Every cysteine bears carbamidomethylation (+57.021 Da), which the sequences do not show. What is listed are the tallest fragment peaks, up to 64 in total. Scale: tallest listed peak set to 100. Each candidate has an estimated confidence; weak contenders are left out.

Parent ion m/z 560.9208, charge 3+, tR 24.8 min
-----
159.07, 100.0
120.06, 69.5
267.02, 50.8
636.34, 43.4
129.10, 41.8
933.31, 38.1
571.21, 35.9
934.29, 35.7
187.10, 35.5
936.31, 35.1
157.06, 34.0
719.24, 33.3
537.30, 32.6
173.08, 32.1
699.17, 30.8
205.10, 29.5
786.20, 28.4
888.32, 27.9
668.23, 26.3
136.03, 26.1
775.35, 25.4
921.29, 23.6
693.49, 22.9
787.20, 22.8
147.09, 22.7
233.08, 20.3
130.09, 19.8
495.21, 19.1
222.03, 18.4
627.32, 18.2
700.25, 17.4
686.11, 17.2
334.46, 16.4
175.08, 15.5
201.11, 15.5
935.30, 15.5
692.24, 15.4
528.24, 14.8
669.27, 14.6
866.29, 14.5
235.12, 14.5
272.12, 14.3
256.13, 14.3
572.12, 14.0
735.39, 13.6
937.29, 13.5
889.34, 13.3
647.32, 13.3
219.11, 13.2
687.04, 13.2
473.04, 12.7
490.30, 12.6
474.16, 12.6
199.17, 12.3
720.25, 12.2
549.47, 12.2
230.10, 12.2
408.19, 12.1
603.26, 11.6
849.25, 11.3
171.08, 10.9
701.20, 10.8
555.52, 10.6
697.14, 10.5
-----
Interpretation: MYDPTHSYDWLPR - 0.99
Modifications: none
Molecular formula: C77H105N19O22S
Monoisotopic mass: 1679.7402 Da
Precursor mass error: +0.2 ppm
Share of listed intensity explained: 31%
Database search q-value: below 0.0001
Precursor neutral mass: 1679.741 Da
Residues the ladder does not order: Y2-D3, P4-T5, Y8-D9, W10-L11
Annotation: 136.03 immonium Y, 157.06 y1-H2O+, 159.07 immonium W, 175.08 y1+, 267.02 a2+, 272.12 y2+, 537.30 y8++, 571.21 y4+, 572.12 y4+ M+1, 636.34 y10++, 775.35 y12++, 849.25 y6+, 936.31 y7+, 937.29 y7+ M+1

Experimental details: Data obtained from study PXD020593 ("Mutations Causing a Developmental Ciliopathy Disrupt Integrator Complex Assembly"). Species in the dataset: Drosophila melanogaster and Homo sapiens. The sample: strain: S2. Protein digestion was performed with trypsin. Instrument: Orbitrap Fusion. The fragment scans are low resolution (about ±0.5 m/z).